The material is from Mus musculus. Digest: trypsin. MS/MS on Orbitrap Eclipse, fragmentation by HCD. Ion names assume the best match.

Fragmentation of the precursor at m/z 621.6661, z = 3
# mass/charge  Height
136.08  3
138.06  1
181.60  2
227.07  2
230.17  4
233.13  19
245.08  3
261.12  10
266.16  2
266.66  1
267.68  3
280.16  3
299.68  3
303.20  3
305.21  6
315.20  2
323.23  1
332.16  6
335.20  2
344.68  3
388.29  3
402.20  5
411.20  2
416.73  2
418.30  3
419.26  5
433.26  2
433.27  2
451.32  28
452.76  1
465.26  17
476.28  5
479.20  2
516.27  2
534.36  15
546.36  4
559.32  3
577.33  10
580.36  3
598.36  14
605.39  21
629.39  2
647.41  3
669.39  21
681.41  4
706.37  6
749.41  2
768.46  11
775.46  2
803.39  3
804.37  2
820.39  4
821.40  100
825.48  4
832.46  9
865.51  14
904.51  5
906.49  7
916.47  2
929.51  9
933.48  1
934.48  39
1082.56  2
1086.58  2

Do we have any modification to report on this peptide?
Modified: yes (a TMTpro tag on the N-terminus, oxidation on M10 and a TMTpro tag on K11).

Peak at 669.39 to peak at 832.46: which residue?
Gap: 163.07 | Match: tyrosine (Y) | Residue mass: 163.06

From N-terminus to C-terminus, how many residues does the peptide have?
The peptide is 11 residues long.

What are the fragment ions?
m/z 821.40: b5
m/z 934.48: b6
m/z 451.32: y1
m/z 605.39: y3-CH4SO
m/z 669.39: y3
m/z 233.13: int. PY-CO
m/z 465.26: y5++
m/z 534.36: y2-CH4SO
m/z 598.36: y2
m/z 865.51: y5-CH4SO
m/z 768.46: y4-CH4SO
m/z 577.33: b3
m/z 261.12: int. PY
m/z 832.46: y4
m/z 929.51: y5
m/z 906.49: a6
m/z 332.16: int. PYA
m/z 706.37: b4
m/z 305.21: intact tag
m/z 419.26: b1
m/z 476.28: b2
m/z 559.32: b3-H2O
m/z 803.39: b5-H2O
m/z 299.68: y2++
m/z 303.20: y3-CH4SO++
m/z 267.68: y2-CH4SO++
m/z 245.08: int. ED
m/z 136.08: Imm-Y
m/z 433.26: y5-CH4SO++
m/z 916.47: b6-H2O
m/z 804.37: b5-NH3
m/z 416.73: y4++
m/z 227.07: int. ED-H2O
m/z 335.20: y3++
m/z 479.20: int. PYAM(ox)

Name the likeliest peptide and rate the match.
(tmtpro)-NGTEDLPYAM(ox)K(tmtpro)
P(correct): 99%

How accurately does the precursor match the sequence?
Taking 621.6653 as the calculated m/z, the error equals +1.3 ppm.